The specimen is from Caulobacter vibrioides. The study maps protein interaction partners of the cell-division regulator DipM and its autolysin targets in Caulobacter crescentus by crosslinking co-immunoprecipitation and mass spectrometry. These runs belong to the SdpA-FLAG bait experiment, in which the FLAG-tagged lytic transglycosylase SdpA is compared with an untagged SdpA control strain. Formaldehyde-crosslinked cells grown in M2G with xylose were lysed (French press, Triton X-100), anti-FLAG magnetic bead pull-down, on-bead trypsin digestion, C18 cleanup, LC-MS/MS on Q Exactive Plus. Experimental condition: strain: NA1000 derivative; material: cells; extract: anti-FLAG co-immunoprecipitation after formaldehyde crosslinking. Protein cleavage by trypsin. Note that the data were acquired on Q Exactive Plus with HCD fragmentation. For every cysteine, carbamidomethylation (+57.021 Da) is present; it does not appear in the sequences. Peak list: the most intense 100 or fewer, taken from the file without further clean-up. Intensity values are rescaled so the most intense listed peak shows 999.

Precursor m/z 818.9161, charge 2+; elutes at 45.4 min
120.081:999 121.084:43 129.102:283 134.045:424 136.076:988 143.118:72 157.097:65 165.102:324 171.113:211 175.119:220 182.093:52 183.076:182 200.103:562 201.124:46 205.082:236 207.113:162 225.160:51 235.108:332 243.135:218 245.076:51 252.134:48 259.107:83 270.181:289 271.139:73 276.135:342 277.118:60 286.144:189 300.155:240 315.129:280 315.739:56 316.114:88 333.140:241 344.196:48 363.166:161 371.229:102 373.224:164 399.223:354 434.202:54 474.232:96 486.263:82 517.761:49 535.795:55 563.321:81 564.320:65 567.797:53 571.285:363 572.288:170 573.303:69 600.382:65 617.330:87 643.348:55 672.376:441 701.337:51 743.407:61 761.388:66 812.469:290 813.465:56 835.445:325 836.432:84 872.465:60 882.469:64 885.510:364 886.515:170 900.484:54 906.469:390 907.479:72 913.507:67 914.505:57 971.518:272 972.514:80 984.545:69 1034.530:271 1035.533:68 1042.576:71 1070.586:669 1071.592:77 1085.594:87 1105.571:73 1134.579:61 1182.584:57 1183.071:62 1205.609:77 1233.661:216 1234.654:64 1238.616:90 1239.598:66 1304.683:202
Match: VGLEPFKEAVYAQAD
Match probability: 99%
Matched intensity: 64% | Bond coverage: 12 of 14 | Protein: Sulfite reductase, beta subunit (cysI, A0A0H3C5T3) | Location: 538-552 | Protein's organism: Caulobacter vibrioides | Order not shown by the fragments: V1-G2, K7-E8
Fragment annotation:
- 120.081: imm F
- 121.084: imm F M+1
- 129.102: a2
- 134.045: y1
- 136.076: imm Y
- 143.118: internal GL-CO
- 157.097: b2
- 171.113: internal GL
- 200.103: internal AQ
- 205.082: y2
- 207.113: internal YA-CO
- 235.108: internal YA
- 243.135: internal LE
- 270.181: b3
- 271.139: internal AQA
- 300.155: internal GLE
- 315.129: y3-H2O
- 316.114: y3-NH3
- 333.140: y3
- 363.166: internal YAQ
- 371.229: a4
- 373.224: internal PFK
- 399.223: b4
- 434.202: internal YAQA
- 486.263: b9++
- 535.795: b10++
- 571.285: y10++
- 573.303: internal PFKEA
- 617.330: b11++
- 643.348: b6
- 672.376: internal PFKEAV
- 882.469: b8-H2O
- 900.484: b8
- 971.518: b9
- 972.514: b9 M+1
- 1070.586: b10
- 1071.592: b10 M+1
- 1233.661: b11
- 1234.654: b11 M+1
- 1238.616: y11
- 1304.683: b12